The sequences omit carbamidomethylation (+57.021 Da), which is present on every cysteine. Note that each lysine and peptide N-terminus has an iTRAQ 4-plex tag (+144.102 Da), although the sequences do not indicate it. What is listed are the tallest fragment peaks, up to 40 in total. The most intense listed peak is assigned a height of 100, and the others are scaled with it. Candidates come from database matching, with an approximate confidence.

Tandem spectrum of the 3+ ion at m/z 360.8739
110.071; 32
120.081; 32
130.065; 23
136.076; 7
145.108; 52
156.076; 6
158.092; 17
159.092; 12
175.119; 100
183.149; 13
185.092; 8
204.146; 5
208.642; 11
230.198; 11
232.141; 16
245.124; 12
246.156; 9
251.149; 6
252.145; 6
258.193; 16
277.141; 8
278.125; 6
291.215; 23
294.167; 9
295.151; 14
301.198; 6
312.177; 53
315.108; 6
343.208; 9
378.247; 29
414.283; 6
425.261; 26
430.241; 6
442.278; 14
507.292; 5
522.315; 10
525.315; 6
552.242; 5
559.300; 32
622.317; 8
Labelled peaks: 175.119 [y1+], 312.177 [y2+], 425.261 [y3+], 522.315 [y4+], 258.193 [b1+], 559.300 [b3+], 158.092 [y1-NH3+], 294.167 [y2-H2O+], 295.151 [y2-NH3+], 230.198 [a1+], 251.149 [internal-IH], 110.071 [imm H], 159.092 [imm W], 145.108 [tag ion]
Possible sequences:
- IWDPIHR [very strong]
Mods: only the fixed ones | Theoretical neutral mass: 1079.5998 Da | Explained intensity: 58% | Bonds covered: 5 of 6 | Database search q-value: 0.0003 | Residues the ladder does not order: W2-D3

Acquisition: The origin of the sample is Mus musculus. Digestion was done with trypsin. MS instrument: Q Exactive.